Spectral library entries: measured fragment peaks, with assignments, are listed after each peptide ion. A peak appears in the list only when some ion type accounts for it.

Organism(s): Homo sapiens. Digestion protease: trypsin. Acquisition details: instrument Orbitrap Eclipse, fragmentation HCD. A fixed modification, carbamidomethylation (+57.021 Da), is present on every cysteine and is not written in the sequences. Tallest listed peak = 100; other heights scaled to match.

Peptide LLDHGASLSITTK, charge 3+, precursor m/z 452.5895
(129.102 89) <y1-18>
(130.086 41) <y1-17>
(147.113 76) <y1>
(173.129 66) <internal SL-28>
(199.181 40) <a2>
(201.124 26) <internal SL>
(248.160 57) <y2>
(253.093 34) <internal DH>
(349.208 82) <y3>
(366.175 17) <internal LDH>
(462.299 14) <y4>
(507.778 77) <y10^2>
(536.281 30) <b5>
(549.325 100) <y5>
(565.295 36) <y11^2>
(607.318 18) <b6>
(621.838 57) <y12^2>
(676.337 65) <b7-18>
(694.354 56) <b7>
(749.433 17) <y7>
(820.486 17) <y8>
(876.445 20) <b9-18>
(877.493 61) <y9>
Confidence: almost certain, 99%